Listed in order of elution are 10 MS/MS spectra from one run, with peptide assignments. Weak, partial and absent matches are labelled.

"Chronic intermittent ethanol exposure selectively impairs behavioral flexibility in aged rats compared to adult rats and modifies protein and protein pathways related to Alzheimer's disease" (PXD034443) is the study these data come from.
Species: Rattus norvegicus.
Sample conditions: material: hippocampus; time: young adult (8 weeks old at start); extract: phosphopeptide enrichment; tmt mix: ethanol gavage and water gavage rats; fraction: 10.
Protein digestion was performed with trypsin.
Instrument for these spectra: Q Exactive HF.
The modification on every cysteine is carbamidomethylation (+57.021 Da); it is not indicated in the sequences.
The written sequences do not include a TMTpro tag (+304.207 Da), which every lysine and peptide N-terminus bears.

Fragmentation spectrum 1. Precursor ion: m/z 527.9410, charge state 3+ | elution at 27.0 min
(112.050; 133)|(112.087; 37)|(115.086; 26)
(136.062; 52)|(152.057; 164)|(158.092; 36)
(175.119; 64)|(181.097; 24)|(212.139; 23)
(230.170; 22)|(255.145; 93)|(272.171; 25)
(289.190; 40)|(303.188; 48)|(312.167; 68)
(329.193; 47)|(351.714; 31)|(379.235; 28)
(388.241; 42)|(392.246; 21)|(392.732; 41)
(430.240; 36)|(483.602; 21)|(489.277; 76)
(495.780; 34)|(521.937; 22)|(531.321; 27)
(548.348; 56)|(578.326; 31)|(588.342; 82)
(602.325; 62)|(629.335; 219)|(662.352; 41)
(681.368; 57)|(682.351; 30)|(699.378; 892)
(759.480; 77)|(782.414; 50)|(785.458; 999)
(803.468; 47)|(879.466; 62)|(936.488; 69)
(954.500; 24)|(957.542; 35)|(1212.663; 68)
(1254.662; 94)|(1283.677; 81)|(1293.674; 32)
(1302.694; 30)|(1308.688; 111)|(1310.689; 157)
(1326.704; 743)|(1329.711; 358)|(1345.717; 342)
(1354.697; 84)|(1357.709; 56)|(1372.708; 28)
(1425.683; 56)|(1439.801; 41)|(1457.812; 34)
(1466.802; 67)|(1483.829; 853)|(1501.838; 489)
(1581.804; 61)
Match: SRGPT[+79.9663]PTATGPR [0.99]
Cleavages seen: 10 of 11 | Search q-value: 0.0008
Fragment matches: 175.119 [y1+], 272.171 [y2+], 329.193 [y3+], 430.240 [y4+], 602.325 [y6+], 699.378 [y7+], 392.246 [b1+], 548.348 [b2+], 303.188 [b3++], 351.714 [b4++], 158.092 [y1-NH3+], 255.145 [y2-NH3+], 312.167 [y3-NH3+], 681.368 [y7-H2O+], 682.351 [y7-NH3+], 782.414 [y8-H3PO4+], 879.466 [y9-H3PO4+], 936.488 [y10-H3PO4+], 531.321 [b2-NH3+], 588.342 [b3-NH3+], 785.458 [b5-H3PO4+], 578.326 [b9-H3PO4++], 1212.663 [b10-H3PO4+], 521.937 [p-H2O+++], 1581.804 [p+], 112.087 [immonium R-NH3]

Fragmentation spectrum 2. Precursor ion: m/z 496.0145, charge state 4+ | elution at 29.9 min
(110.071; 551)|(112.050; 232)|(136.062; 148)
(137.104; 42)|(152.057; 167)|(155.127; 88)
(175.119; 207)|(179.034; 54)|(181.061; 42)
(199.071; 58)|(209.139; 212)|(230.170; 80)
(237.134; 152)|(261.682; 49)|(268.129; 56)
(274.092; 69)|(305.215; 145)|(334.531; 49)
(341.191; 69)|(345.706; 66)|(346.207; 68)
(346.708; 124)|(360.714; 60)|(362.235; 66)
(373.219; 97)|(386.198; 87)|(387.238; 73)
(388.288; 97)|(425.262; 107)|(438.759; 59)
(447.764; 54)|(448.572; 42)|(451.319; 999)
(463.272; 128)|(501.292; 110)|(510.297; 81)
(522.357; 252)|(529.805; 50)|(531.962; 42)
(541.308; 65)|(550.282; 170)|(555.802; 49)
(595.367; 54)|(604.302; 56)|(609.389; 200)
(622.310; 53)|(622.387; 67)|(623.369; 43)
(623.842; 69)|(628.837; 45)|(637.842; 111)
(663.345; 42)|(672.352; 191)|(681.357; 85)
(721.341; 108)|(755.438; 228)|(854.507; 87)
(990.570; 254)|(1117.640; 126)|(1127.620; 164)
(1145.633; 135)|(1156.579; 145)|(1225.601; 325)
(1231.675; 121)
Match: RRSS[+79.9663]LDGSESAK [0.65] or RRS[+79.9663]SLDGSESAK [0.35]
Fragment matches, assuming the first: 451.319 [y1+], 522.357 [y2+], 261.682 [y2++], 609.389 [y3+], 555.802 [y8++], 550.282 [b6++], 1156.579 [b7+], 386.198 [b7+++], 622.310 [b8++], 360.714 [y4-H2O++], 387.238 [b4-H3PO4++], 501.292 [b6-H3PO4++], 529.805 [b7-H3PO4++], 1145.633 [b8-H3PO4+], 1225.601 [b8-H2O+], 637.842 [b9-H3PO4++], 681.357 [b10-H3PO4++], 721.341 [b10-H2O++], 305.215 [tag ion]

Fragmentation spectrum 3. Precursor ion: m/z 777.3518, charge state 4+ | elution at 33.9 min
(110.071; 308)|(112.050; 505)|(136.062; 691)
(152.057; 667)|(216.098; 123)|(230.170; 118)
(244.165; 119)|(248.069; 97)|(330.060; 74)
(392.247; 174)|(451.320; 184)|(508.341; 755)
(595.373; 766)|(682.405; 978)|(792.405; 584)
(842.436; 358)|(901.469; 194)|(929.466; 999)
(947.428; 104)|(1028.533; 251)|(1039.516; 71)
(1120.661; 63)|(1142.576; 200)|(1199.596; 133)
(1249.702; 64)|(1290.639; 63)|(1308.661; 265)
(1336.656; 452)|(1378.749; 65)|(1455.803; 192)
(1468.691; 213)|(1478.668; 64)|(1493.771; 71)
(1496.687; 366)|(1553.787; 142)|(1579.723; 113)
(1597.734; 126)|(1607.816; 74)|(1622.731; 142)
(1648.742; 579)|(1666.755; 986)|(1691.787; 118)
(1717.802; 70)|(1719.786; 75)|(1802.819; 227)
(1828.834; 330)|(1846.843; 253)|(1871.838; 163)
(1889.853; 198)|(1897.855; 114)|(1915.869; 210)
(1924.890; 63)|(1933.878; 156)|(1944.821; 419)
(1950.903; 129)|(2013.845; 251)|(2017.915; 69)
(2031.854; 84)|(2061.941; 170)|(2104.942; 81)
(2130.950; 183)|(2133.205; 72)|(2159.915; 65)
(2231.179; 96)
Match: SPTSDHVNGHCTS[+79.9663]PTSQSCSSGK [0.50] or SPTSDHVNGHCTSPTSQS[+79.9663]CSSGK [0.35] or SPTSDHVNGHCTSPTS[+79.9663]QSCSSGK [0.05]
Fragment matches, assuming the first: 451.320 [y1+], 508.341 [y2+], 595.373 [y3+], 682.405 [y4+], 842.436 [y5+], 392.247 [b1+], 792.405 [b5+], 929.466 [b6+], 1028.533 [b7+], 1142.576 [b8+], 1199.596 [b9+], 1336.656 [b10+], 1496.687 [b11+], 1597.734 [b12+], 1039.516 [y7-H2O+], 1478.668 [b11-H2O+], 1579.723 [b12-H2O+], 1666.755 [b13-H3PO4+], 1944.821 [b15-H2O+], 2031.854 [b16-H2O+], 2159.915 [b17-H2O+], 901.469 [a6+], 1308.661 [a10+], 1468.691 [a11+], 216.098 [int SQ], 248.069 [int SC], 110.071 [immonium H]

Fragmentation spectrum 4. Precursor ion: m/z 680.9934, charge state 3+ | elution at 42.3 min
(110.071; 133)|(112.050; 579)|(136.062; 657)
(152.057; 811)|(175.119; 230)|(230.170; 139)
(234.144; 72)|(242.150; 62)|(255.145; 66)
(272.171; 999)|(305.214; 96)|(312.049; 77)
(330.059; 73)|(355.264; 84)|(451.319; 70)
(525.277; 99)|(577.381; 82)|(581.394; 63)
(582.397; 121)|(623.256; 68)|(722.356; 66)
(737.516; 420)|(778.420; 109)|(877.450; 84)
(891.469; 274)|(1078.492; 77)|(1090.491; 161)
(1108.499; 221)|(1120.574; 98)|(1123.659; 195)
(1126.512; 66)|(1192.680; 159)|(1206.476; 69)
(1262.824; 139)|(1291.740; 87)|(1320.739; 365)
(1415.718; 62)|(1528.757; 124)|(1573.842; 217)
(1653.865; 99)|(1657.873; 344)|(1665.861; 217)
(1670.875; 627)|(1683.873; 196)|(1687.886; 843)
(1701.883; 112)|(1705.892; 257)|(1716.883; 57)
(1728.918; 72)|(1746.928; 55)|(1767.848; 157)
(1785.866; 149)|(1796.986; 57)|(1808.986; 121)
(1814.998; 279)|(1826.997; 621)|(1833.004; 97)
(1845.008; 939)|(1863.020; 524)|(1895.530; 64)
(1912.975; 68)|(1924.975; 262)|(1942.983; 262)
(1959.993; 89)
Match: KPSSDS[+79.9663]QPSS[+79.9663]PR [0.80] or KPSSDS[+79.9663]QPS[+79.9663]SPR [0.15]
Fragment matches, assuming the first: 175.119 [y1+], 272.171 [y2+], 623.256 [y5+], 737.516 [b1+], 1123.659 [b5+], 255.145 [y2-NH3+], 525.277 [y5-H3PO4+], 1206.476 [y11-H3PO4+], 1192.680 [b6-H3PO4+], 1320.739 [b7-H3PO4+], 305.214 [tag ion]

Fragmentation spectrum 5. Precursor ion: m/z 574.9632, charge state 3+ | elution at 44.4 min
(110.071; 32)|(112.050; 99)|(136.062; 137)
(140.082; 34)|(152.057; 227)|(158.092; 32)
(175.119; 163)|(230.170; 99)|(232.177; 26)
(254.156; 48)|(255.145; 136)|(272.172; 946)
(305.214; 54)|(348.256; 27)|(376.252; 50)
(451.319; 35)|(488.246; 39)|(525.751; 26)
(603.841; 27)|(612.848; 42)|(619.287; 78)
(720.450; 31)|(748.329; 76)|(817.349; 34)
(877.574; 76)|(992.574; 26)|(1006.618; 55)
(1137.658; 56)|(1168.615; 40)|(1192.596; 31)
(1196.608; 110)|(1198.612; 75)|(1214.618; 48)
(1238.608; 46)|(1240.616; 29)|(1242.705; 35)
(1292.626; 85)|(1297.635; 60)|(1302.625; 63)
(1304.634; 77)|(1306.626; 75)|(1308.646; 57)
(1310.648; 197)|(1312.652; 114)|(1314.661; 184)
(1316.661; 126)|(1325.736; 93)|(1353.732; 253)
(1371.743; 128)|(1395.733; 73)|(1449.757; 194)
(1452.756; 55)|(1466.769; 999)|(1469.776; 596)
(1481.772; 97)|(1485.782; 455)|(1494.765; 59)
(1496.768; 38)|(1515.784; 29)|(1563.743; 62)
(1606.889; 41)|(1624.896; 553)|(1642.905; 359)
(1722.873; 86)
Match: AKS[+79.9663]EMSEPR [0.99]
Cleavages seen: 6 of 8 | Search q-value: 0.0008
Fragment matches: 175.119 [y1+], 272.172 [y2+], 488.246 [y4+], 619.287 [y5+], 748.329 [y6+], 376.252 [b1+], 158.092 [y1-NH3+], 255.145 [y2-NH3+], 817.349 [y7-H3PO4+], 877.574 [b3-H3PO4+], 1006.618 [b4-H3PO4+], 1137.658 [b5-H3PO4+], 612.848 [b6-H3PO4++], 1353.732 [b7-H3PO4+], 348.256 [a1+], 1722.873 [p+], 305.214 [tag ion]

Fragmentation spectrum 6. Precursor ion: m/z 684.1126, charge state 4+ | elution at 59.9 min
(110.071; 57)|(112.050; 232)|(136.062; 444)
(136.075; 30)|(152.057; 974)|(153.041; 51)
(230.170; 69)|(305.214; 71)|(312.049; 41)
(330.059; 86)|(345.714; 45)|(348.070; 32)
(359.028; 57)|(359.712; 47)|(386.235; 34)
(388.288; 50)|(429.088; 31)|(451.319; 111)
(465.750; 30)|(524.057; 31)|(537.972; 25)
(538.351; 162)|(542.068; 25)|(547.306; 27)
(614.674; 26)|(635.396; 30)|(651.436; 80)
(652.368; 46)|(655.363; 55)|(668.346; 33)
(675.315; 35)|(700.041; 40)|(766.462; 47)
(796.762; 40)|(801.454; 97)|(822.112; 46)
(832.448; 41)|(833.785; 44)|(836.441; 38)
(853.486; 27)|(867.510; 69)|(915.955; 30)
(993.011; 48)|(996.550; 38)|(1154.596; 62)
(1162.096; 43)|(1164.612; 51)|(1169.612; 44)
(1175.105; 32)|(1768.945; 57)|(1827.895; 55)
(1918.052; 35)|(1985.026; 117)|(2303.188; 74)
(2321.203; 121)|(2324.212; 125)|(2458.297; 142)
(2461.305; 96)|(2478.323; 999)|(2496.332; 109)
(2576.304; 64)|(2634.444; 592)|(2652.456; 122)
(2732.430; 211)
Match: RQET[+79.9663]ENKYETDLSK [0.90]
Cleavages seen: 8 of 13 | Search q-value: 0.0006
Fragment matches: 451.319 [y1+], 538.351 [y2+], 651.436 [y3+], 766.462 [y4+], 867.510 [y5+], 996.550 [y6+], 853.486 [y9++], 359.712 [b3++], 1918.052 [y11-H3PO4+], 801.454 [b4-H3PO4+], 465.750 [b5-H3PO4++], 1768.945 [b9-H3PO4+], 1985.026 [b11-H3PO4+], 993.011 [b11-H3PO4++], 136.075 [immonium Y], 305.214 [tag ion]

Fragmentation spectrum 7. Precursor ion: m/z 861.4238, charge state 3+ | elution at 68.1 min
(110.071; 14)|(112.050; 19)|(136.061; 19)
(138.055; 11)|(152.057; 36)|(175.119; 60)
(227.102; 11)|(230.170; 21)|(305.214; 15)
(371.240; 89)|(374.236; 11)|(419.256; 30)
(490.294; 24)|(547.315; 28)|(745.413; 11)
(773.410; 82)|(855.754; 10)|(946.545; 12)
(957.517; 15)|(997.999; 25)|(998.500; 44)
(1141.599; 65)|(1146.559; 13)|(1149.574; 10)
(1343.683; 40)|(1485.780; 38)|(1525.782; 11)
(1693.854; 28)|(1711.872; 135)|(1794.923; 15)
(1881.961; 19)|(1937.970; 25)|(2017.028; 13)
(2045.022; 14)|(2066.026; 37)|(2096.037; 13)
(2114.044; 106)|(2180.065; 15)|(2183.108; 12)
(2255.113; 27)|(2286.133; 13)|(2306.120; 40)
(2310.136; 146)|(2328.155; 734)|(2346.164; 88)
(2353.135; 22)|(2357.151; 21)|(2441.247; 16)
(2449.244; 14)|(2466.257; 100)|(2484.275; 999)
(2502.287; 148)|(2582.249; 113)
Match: NAGPEPETSRPSPLGSYS[+79.9663]PVR [0.95]
Cleavages seen: 10 of 20 | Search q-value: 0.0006
Fragment matches: 175.119 [y1+], 371.240 [y3+], 419.256 [b1+], 490.294 [b2+], 547.315 [b3+], 773.410 [b5+], 1343.683 [b10+], 1794.923 [b15+], 1881.961 [b16+], 2045.022 [b17+], 957.517 [y9-H3PO4+], 1141.599 [y11-H3PO4+], 1485.780 [y14-H3PO4+], 1711.872 [y16-H3PO4+], 1937.970 [y18-H3PO4+], 997.999 [y19-H3PO4++], 2066.026 [y20-H3PO4+], 2114.044 [b18-H3PO4+], 745.413 [a5+], 2017.028 [a17+], 855.754 [p-NH3+++], 2582.249 [p+], 305.214 [tag ion], 998.500 [y19-H3PO4++ isotope]

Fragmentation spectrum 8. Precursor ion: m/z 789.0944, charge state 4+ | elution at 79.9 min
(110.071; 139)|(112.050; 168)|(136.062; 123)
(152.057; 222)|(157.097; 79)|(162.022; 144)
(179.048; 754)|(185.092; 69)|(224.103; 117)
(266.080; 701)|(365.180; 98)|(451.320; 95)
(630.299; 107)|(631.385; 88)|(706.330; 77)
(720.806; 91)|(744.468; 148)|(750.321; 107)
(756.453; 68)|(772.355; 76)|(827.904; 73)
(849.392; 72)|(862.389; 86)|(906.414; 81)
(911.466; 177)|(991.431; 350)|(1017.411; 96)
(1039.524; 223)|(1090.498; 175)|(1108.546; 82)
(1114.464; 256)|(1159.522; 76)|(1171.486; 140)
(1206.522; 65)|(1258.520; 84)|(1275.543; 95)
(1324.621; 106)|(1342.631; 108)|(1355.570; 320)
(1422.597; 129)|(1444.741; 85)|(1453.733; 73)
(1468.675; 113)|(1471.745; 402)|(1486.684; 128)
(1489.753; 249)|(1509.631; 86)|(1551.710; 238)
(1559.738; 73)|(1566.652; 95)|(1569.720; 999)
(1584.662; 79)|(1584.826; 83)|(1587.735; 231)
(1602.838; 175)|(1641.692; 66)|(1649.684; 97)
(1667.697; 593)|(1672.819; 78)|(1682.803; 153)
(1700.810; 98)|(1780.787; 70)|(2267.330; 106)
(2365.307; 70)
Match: S[+79.9663]RTLS[+79.9663]QSSESGTLPSGPPGHTMEVSC [0.60] or SRT[+79.9663]LS[+79.9663]QSSESGTLPSGPPGHTMEVSC [0.35]
Fragment matches, assuming the first: 179.048 [y1+], 266.080 [y2+], 1017.411 [y9+], 1114.464 [y10+], 1171.486 [y11+], 1258.520 [y12+], 1355.570 [y13+], 365.180 [b3++], 720.806 [b9++], 1584.662 [b11+], 631.385 [b3-H3PO4+], 744.468 [b4-H3PO4+], 911.466 [b5-H3PO4+], 991.431 [b5-H2O+], 1039.524 [b6-H3PO4+], 1206.522 [b7-H2O+], 1342.631 [b9-H3PO4+], 1422.597 [b9-H2O+], 1509.631 [b10-H2O+], 1486.684 [b11-H3PO4+], 1566.652 [b11-H2O+], 1587.735 [b12-H3PO4+], 1667.697 [b12-H2O+], 1700.810 [b13-H3PO4+], 1780.787 [b13-H2O+], 157.097 [int PS-CO], 185.092 [int PS], 110.071 [immonium H]

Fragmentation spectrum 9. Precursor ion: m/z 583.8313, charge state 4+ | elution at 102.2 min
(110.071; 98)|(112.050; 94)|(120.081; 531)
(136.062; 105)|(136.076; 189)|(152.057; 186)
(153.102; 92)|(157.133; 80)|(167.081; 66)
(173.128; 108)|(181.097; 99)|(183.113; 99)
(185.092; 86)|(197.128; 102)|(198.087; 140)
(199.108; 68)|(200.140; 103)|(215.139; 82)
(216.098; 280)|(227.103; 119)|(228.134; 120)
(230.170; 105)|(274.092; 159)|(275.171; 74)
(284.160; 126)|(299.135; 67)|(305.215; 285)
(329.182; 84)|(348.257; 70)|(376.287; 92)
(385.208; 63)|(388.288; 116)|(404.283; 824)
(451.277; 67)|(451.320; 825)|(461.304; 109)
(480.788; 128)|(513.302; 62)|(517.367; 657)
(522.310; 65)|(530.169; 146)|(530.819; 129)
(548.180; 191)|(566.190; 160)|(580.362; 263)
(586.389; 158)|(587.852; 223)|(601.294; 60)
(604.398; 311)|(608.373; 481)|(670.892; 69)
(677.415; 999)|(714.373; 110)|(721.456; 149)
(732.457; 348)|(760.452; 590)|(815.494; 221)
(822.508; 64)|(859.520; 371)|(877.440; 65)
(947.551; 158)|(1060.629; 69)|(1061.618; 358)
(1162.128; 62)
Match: VISQTNLITTVT[+79.9663]PEK [0.99]
Cleavages seen: 9 of 14
Fragment matches: 451.320 [y1+], 580.362 [y2+], 677.415 [y3+], 404.283 [b1+], 517.367 [b2+], 604.398 [b3+], 732.457 [b4+], 947.551 [b6+], 1060.629 [b7+], 760.452 [y4-H3PO4+], 859.520 [y5-H3PO4+], 480.788 [y6-H3PO4++], 1061.618 [y7-H3PO4+], 587.852 [y8-H3PO4++], 586.389 [b3-H2O+], 815.494 [b5-H2O+], 376.287 [a1+], 197.128 [int IT-H2O], 198.087 [int SQ-H2O], 199.108 [int PE-CO], 200.140 [int NL-CO], 215.139 [int IT], 216.098 [int SQ], 227.103 [int PE], 228.134 [int NL], 329.182 [int ISQ], 305.215 [tag ion]

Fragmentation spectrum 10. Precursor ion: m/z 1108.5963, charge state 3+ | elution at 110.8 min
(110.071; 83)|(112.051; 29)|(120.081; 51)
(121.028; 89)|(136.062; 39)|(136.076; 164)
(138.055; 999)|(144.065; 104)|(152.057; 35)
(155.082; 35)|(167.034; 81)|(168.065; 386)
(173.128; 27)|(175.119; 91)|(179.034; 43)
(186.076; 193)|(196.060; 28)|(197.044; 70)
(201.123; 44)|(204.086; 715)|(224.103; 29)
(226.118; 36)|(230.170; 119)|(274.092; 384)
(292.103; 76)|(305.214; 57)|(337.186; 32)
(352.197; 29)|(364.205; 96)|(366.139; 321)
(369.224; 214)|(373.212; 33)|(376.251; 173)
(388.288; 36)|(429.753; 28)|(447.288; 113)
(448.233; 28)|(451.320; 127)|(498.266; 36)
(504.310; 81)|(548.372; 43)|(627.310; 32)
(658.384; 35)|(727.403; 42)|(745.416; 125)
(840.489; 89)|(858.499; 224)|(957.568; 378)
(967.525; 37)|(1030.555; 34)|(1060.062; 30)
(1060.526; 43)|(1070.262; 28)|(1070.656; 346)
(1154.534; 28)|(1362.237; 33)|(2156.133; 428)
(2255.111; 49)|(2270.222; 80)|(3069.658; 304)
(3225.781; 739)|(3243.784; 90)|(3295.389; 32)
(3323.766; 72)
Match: AAGPGSLVLPGSLTAS[+79.9663]LECVKEEPPR [0.40] or AAGPGSLVLPGS[+79.9663]LTASLECVKEEPPR [0.35] or AAGPGSLVLPGSLT[+79.9663]ASLECVKEEPPR [0.15]
Fragment matches, assuming the first: 175.119 [y1+], 369.224 [y3+], 498.266 [y4+], 627.310 [y5+], 376.251 [b1+], 447.288 [b2+], 504.310 [b3+], 658.384 [b5+], 745.416 [b6+], 858.499 [b7+], 957.568 [b8+], 1070.656 [b9+], 352.197 [y3-NH3+], 2156.133 [y17-H3PO4+], 727.403 [b6-H2O+], 840.489 [b7-H2O+], 3323.766 [p+], 226.118 [int AGP], 305.214 [tag ion]